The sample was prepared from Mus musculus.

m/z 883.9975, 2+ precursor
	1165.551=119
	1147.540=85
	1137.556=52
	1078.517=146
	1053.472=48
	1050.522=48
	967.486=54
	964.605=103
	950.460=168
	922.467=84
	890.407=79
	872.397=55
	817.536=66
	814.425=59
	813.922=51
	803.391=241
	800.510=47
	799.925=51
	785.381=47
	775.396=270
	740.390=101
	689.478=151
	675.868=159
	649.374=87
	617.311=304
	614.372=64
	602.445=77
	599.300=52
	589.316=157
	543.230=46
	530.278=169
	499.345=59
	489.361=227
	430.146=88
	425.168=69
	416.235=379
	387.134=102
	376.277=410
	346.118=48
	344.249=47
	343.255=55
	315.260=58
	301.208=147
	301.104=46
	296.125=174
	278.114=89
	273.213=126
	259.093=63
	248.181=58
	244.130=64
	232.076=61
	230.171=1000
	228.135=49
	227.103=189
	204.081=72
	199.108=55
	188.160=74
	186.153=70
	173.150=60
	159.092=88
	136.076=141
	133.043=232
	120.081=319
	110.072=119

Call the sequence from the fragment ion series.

The 2+ precursor ion, m/z 883.9975, has neutral mass 1765.980 Da.

From a start of water plus a proton (19.018), the y ions read from the C-terminal end:
y1 376.277: +357.259 = K(+229.16)
y2 489.361: +113.084 = L/I
y3 602.445: +113.084 = L/I
y4 689.478: +87.033 = S
y5 817.536: +128.058 = Q
y6 964.605: +147.069 = F
From the last y ion to the intact peptide (MH+): 802.38 = an unassigned stretch

b ladder as read from the N-terminus, with a proton (1.007) as the base:
b1 301.208: +300.201 = A with the terminal +229.16
b2 416.235: +115.027 = possibly D
b3 530.278: +114.043 = N
b4 617.311: +87.033 = S
b5 803.391: +186.080 = W
b6 950.460: +147.069 = F
b7 1078.517: +128.057 = Q
b8 1165.551: +87.034 = S
The gap from the last b ion to the whole peptide (MH+, less water) is 583.43, which corresponds to an unassigned stretch

What the steps support is (tmt)-A{115.027}NSWFQSLLK(tmt); they leave the rest open. Read L as L or I.

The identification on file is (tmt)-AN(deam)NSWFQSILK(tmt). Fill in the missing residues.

115.027: N(deam), 115.027 by calculation
Total: 1765.977 Da calculated, 1765.980 Da from the precursor.

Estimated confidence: confident
Marked peaks: [(120.08, "imm(F)"), (159.09, "imm(W)"), (230.17, "intact tag"), (273.21, "a1"), (301.21, "b1"), (376.28, "y1"), (416.24, "b2"), (489.36, "y2"), (530.28, "b3"), (589.32, "a4"), (599.30, "b4-H2O"), (602.45, "y3"), (617.31, "b4"), (689.48, "y4"), (775.40, "a5"), (785.38, "b5-H2O"), (800.51, "y5-NH3"), (803.39, "b5"), (817.54, "y5"), (922.47, "a6"), (950.46, "b6"), (964.61, "y6"), (1050.52, "a7"), (1078.52, "b7"), (1137.56, "a8"), (1147.54, "b8-H2O"), (1165.55, "b8")]